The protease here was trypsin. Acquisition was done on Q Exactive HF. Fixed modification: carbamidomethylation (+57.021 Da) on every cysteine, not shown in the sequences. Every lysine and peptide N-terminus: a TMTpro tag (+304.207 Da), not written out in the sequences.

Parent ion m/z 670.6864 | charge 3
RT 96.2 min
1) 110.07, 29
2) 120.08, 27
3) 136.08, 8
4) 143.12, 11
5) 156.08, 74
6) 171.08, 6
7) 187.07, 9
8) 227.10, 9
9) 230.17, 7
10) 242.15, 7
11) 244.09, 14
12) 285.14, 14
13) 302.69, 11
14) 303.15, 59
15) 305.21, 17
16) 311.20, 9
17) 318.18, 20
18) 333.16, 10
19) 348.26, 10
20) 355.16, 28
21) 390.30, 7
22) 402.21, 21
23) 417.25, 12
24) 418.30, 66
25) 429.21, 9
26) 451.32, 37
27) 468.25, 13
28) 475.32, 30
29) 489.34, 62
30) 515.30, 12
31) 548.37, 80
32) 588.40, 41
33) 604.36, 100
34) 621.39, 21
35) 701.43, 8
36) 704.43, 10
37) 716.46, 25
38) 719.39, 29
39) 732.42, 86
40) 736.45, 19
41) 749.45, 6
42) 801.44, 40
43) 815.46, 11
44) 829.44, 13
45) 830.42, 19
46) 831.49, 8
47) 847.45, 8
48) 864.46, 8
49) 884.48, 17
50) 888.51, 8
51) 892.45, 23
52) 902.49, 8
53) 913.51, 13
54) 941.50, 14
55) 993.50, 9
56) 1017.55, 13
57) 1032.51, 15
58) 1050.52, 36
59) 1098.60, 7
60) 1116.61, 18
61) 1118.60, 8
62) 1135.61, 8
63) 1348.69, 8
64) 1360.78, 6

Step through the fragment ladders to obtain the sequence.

Since the precursor at m/z 670.6864 has charge 3+, its neutral mass is 2009.037 Da.

y series read C-terminus first; origin at water plus a proton (19.018):
y1 156.08: +137.06 = H
y2 303.15: +147.07 = F
y3 402.21: +99.06 = V
y4 515.30: +113.09 = L/I
y6 719.39: +204.09 = maybe F + G; order not shown
y7 847.45: +128.06 = Q
y9 1017.55: +170.10 = maybe A + V, or G + L/I; order not shown
y10 1118.60: +101.05 = T
What remains between the final y ion and the whole peptide (MH+)? 891.44 = an open gap

In the b series, reading runs from the N-terminus and begins at a proton (1.007):
b1 418.30: +417.29 = L/I with the terminal +304.21
b2 489.34: +71.04 = A
b3 604.36: +115.02 = D
b4 732.42: +128.06 = Q
b5 892.45: +160.03 = C(+57.02)
b6 993.50: +101.05 = T
b7 1050.52: +57.02 = G
b ion 1348.69: +298.17 = an open gap

From b 1050.52, y 847.45 and the neutral mass: 113.08 = L/I
From b 1348.69, y 719.39 and the neutral mass: 57.03 = G
From b 1348.69, y 515.30 and the neutral mass: 147.06 = F

The assignment is LADQCTGLQGFLVFH, and calculation gives its mass as 2009.037 Da. These steps cannot tell L from I.

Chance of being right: 0.99
Annotation:
| m/z | ion |
|---|---|
| 110.07 | Imm-H |
| 120.08 | Imm-F |
| 156.08 | y1 |
| 187.07 | int. AD |
| 242.15 | int. LQ |
| 244.09 | int. DQ |
| 285.14 | y2-H2O |
| 303.15 | y2 |
| 305.21 | tag ion |
| 318.18 | int. GFL |
| 333.16 | int. QGF |
| 390.30 | a1 |
| 402.21 | y3 |
| 417.25 | int. GFLV |
| 418.30 | b1 |
| 489.34 | b2 |
| 515.30 | y4 |
| 604.36 | b3 |
| 704.43 | a4 |
| 719.39 | y6 |
| 732.42 | b4 |
| 830.42 | y7-NH3 |
| 847.45 | y7 |
| 864.46 | a5 |
| 892.45 | b5 |
| 993.50 | b6 |
| 1017.55 | y9 |
| 1032.51 | b7-H2O |
| 1050.52 | b7 |
| 1118.60 | y10 |
| 1348.69 | b10 |